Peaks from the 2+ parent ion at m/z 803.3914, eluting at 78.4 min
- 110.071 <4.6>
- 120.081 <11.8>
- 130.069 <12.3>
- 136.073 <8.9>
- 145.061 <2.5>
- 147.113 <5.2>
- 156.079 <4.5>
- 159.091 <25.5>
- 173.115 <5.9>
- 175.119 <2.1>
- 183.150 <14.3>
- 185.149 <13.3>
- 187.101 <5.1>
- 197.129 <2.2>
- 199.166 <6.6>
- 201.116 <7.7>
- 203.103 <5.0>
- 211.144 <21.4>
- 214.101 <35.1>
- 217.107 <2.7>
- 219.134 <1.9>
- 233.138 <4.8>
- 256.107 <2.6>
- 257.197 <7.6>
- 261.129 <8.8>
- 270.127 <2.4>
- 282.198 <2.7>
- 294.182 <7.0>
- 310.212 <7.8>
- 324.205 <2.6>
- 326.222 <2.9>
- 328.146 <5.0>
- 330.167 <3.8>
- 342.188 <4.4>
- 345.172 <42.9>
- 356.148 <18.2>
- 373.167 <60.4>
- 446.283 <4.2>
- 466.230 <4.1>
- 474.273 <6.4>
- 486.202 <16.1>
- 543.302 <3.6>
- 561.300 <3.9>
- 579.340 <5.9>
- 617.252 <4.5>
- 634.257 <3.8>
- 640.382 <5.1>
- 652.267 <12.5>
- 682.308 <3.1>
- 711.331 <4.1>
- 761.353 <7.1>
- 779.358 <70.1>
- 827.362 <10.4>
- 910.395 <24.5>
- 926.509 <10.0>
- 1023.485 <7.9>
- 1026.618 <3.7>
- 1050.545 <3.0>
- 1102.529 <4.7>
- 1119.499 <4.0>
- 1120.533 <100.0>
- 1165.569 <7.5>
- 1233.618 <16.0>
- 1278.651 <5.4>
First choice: WWIPLMPSEGDFK
Certainty: 0.99
Could also be: nothing close
Formula: C78H108N16O19S | Monoisotopic mass: 1604.7697 Da | Share of listed intensity explained: 58% | Backbone bonds with an ion: 9 of 12 | Order not shown by the fragments: S8-E9, G10-D11
Marked peaks: 1120.533 = y10, 779.358 = y7, 373.167 = b2, 345.172 = a2, 159.091 = imm W, 910.395 = y8, 211.144 = internal IP, 1233.618 = y11, 183.150 = internal IP-CO, 120.081 = imm F, 1023.485 = y9, 761.353 = y7-H2O, 294.182 = y2, 147.113 = y1, 1102.529 = y10-H2O, 466.230 = y4, 682.308 = y6

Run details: Proteolytic enzyme: trypsin.